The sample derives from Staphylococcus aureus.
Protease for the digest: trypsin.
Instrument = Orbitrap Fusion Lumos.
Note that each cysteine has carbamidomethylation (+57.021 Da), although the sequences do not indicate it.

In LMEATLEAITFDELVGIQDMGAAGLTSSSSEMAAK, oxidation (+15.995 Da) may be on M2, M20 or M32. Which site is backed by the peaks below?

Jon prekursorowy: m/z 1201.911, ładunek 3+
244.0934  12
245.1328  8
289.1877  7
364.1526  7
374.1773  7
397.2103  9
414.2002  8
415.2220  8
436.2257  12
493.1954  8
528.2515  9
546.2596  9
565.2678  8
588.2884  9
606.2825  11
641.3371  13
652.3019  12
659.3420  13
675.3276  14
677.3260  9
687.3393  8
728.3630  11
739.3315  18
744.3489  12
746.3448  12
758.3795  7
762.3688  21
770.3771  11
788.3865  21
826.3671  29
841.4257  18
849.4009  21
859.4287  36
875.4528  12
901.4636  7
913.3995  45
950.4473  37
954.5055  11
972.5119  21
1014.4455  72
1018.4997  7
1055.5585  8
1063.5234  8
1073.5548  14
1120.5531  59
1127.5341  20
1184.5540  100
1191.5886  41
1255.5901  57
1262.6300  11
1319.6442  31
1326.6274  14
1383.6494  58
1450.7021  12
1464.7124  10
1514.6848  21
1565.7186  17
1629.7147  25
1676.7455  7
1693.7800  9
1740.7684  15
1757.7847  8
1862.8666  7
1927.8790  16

Judged by y10 at 1014.4455, y12 at 1184.5540 and y15 at 1383.6494, the fit is to M32 and not to M20. What is seen for y10 at 1014.4455, y13 at 1255.5901 and y15 at 1383.6494 fits M32 and does not fit M2. The modified site is M32, giving LMEATLEAITFDELVGIQDMGAAGLTSSSSEM(ox)AAK.

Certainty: confident
Annotated peaks:
- int. QD, 244.09
- b2, 245.13
- y3, 289.19
- int. TFD, 364.15
- b3, 374.18
- int. GIQD, 414.20
- int. EATL, 415.22
- y4, 436.23
- int. TFDE, 493.20
- b5-H2O, 528.25
- b5, 546.26
- y5, 565.27
- b6-H2O, 641.34
- y6, 652.30
- b6, 659.34
- y7, 739.33
- y8-CH4SO, 762.37
- b7-H2O, 770.38
- b7, 788.39
- y8, 826.37
- b8-H2O, 841.43
- y9-CH4SO, 849.40
- b8, 859.43
- y9, 913.40
- y10-CH4SO, 950.45
- b9-H2O, 954.51
- b9, 972.51
- y10, 1014.45
- b10-H2O, 1055.56
- b10, 1073.55
- y12-CH4SO, 1120.55
- y11, 1127.53
- y12, 1184.55
- y13-CH4SO, 1191.59
- y13, 1255.59
- y14-CH4SO, 1262.63
- y15-CH4SO, 1319.64
- y14, 1326.63
- y15, 1383.65
- b13, 1464.71
- y16, 1514.68
- y17-CH4SO, 1565.72
- y17, 1629.71
- y18-CH4SO, 1693.78
- y18-NH3, 1740.77
- y18, 1757.78
- y20, 1927.88